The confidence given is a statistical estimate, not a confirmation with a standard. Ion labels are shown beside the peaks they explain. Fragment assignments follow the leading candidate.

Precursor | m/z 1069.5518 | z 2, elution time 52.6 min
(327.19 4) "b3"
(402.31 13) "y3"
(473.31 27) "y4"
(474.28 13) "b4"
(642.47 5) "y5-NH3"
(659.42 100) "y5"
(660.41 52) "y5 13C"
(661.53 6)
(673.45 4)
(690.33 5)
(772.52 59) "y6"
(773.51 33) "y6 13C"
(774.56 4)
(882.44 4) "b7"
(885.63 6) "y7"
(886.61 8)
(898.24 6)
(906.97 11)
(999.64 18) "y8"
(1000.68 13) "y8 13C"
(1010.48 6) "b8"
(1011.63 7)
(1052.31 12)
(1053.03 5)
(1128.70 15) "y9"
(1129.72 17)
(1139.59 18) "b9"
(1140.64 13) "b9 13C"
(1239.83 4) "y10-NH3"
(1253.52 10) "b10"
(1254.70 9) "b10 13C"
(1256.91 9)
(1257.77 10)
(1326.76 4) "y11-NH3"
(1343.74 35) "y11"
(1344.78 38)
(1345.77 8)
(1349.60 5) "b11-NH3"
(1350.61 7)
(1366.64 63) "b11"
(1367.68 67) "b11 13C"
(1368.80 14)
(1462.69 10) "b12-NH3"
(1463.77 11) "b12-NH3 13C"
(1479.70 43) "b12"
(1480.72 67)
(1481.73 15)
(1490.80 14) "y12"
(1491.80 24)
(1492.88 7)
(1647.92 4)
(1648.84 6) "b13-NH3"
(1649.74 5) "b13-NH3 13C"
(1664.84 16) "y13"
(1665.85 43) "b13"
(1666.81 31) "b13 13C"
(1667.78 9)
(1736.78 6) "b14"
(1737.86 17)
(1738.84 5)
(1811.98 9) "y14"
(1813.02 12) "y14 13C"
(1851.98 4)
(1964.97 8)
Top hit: (+57.02)-LGVFC(+71.04)FSQENIIWANLR (favoured)
Observed mass: 2137.089 Da

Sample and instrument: Species sampled: Homo sapiens. Experimental condition: clinical group: degenerated disc. The proteins had been digested by trypsin. Run on LTQ Orbitrap Velos, fragmented with CID. Expect fragment mass errors of up to 0.5 m/z.